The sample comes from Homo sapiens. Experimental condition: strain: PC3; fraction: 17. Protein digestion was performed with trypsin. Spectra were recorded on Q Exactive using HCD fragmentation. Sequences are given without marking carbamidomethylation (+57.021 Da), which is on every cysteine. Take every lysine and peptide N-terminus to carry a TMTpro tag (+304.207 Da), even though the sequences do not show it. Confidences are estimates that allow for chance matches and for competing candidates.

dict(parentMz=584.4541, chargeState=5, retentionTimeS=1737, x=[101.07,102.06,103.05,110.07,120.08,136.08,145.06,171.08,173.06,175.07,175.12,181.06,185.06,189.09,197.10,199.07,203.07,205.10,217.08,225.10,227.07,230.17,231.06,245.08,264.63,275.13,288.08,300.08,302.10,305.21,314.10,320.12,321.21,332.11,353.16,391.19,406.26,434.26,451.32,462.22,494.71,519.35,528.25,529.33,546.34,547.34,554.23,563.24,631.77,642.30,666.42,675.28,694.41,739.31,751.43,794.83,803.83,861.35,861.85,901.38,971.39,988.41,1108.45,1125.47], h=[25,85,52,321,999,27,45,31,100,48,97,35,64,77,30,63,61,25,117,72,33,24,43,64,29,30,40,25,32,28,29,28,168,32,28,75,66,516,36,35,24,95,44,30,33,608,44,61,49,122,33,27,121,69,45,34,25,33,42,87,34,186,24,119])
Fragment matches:
- 175.12: y(1)
- 391.19: y(3)
- 528.25: y(4)
- 264.63: y(4)++
- 642.30: y(5)
- 901.38: y(8)
- 988.41: y(9)
- 494.71: y(9)++
- 1125.47: y(10)
- 563.24: y(10)++
- 631.77: y(11)++
- 675.28: y(12)++
- 739.31: y(14)++
- 803.83: y(15)++
- 861.35: y(16)++
- 434.26: b(1)
- 547.34: b(2)
- 694.41: b(3)
- 751.43: b(4)
- 971.39: y(9)-NH3
- 554.23: y(10)-H2O++
- 794.83: y(15)-H2O++
- 529.33: b(2)-H2O
- 406.26: a(1)
- 519.35: a(2)
- 666.42: a(3)
- 145.06: int SG
- 173.06: int GD
- 175.07: int DS-CO
- 185.06: int DS-H2O
- 189.09: int SE-CO
- 197.10: int SH-CO
- 199.07: int SE-H2O
- 203.07: int DS
- 205.10: int FG
- 217.08: int SE
- 225.10: int SH
- 227.07: int ED-H2O
- 231.06: int DD
- 245.08: int ED
- 275.13: int HH
- 288.08: int GDD
- 302.10: int DEG
- 314.10: int DSE-H2O
- 320.12: int FGD
- 332.11: int DSE
- 353.16: int GASH
- 102.06: E immonium
- 110.07: H immonium
- 120.08: F immonium
- 305.21: whole tag
- 861.85: y(16)++ M+1
Peptide call: ELFGDDSEDEGASHHSGSDNHSER
Est. probability: 99%
Modified residues: only the fixed ones
Bonds covered: 16 of 23
Source protein: RNA polymerase-associated protein LEO1 (LEO1, Q8WVC0)
Organism: Homo sapiens
Measured neutral mass: 2917.234 Da
Stretches of unproven order: D5-E8, G11-A12, G17-D19, S22-E23